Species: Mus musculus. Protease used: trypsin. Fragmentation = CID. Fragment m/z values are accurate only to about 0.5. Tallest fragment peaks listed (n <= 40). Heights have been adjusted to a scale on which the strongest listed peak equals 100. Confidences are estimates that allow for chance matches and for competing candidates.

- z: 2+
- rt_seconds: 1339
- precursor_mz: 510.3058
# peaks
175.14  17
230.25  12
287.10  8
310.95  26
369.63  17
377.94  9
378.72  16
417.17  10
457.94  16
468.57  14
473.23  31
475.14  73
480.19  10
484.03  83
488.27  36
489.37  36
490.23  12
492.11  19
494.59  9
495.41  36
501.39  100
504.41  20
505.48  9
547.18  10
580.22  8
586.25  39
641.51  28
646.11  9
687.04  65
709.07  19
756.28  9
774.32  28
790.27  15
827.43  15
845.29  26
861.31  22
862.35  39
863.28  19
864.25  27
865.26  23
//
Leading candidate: [+229.1629]-GSVITSAR (near certain)
Modified residues: a TMT 6/10/11-plex tag on the N-terminus; Precursor error: -0.3 ppm; Share of listed intensity explained: 29%; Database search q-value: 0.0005; From protein: Zinc finger and BTB domain containing 16 (Zbtb16, Q3UQ17); Position in protein: 286-293; Taxon: Mus musculus
Peak identities: 175.14 is y1; 547.18 is y5; 646.11 is y6; 287.10 is b1; 473.23 is b3; 586.25 is b4; 774.32 is b6; 845.29 is b7; 417.17 is y4-17; 756.28 is b6-18; 827.43 is b7-18; 501.39 is precursor-18^2